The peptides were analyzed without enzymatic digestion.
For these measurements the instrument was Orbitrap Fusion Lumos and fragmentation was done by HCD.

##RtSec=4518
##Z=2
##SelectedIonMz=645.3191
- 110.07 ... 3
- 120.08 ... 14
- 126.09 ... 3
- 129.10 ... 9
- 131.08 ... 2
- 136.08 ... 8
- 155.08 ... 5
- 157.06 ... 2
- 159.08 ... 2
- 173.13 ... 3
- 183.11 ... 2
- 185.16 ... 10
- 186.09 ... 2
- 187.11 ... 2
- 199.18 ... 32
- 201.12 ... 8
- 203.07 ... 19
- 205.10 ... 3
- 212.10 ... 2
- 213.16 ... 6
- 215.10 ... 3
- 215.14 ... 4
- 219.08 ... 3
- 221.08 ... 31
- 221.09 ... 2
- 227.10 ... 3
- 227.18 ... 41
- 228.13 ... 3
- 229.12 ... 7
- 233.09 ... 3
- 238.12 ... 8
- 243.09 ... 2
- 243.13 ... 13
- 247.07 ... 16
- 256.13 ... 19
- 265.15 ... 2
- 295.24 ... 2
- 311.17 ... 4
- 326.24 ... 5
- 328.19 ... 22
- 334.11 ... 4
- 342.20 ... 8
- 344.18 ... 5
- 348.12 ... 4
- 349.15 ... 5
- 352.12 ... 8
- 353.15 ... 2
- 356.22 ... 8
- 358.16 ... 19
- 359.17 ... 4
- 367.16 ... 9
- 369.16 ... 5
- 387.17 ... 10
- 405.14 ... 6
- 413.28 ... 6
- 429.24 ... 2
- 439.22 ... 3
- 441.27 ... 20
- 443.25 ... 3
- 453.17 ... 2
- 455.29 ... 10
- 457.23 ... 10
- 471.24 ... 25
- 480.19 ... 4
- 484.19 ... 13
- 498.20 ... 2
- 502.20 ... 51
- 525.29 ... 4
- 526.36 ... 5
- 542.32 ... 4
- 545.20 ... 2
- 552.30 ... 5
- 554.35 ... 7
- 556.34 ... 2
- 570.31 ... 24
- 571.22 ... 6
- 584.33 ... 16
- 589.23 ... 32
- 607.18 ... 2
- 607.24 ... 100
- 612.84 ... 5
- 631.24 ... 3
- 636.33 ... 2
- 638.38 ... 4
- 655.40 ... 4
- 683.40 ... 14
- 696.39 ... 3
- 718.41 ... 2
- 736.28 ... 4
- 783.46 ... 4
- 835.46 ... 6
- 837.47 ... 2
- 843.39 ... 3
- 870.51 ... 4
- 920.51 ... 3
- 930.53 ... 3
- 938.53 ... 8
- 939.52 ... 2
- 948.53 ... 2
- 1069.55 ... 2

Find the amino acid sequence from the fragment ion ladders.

The 2+ precursor at m/z 645.3191 corresponds to a neutral mass of 1288.624 Da.

Beginning at water plus a proton (19.018), read the y ions from the C-terminus:
y2 221.08: +202.06 = a gap that could be A + M, or C + V, or D + S
y3 352.12: +131.04 = M
y4 453.17: +101.05 = T
y6 607.24: +154.07 = a gap that could be G + P
y7 736.28: +129.04 = E
Gap between the last y ion and the whole peptide (MH+): 553.35 = an unassigned stretch

With a proton (1.007) as the starting point, the b ladder from the N-terminus reads:
b2 227.18: +226.17 = perhaps L/I + L/I
b3 326.24: +99.06 = V
b4 441.27: +115.03 = D
b5 554.35: +113.08 = L/I
b6 683.40: +129.05 = E
b8 837.47: +154.07 = a gap that could be G + P
b10 1069.55: +232.08 = a gap that could be M + T
Step from the final b ion to the whole peptide (MH+ - H2O): 202.07 = a gap that could be A + M, or C + V, or D + S

Result: {226.17}VDLE{154.07}TM{202.06}, incomplete where a mass is shown. L is written for L/I.

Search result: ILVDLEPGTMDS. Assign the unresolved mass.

226.17: IL, 226.168 by calculation
154.07: PG, 154.074 by calculation
202.06: DS, 202.059 by calculation
Its calculated mass is 1288.622 Da, and the precursor gives 1288.624.

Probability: 99%
Fragment ions:
- 199.18: a2
- 203.07: y2-18
- 221.08: y2
- 227.18: b2
- 238.12: PGT-18 internal
- 256.13: PGT internal
- 326.24: b3
- 328.19: LVD internal
- 334.11: y3-18
- 348.12: TMD internal
- 352.12: y3
- 358.16: DLE internal
- 387.17: PGTM internal
- 405.14: GTMD internal
- 413.28: a4
- 441.27: b4
- 453.17: y4
- 457.23: VDLE internal
- 502.20: PGTMD internal
- 526.36: a5
- 554.35: b5
- 589.23: y6-18
- 607.24: y6
- 655.40: a6
- 683.40: b6
- 736.28: y7
- 837.47: b8
- 920.51: b9-18
- 1069.55: b10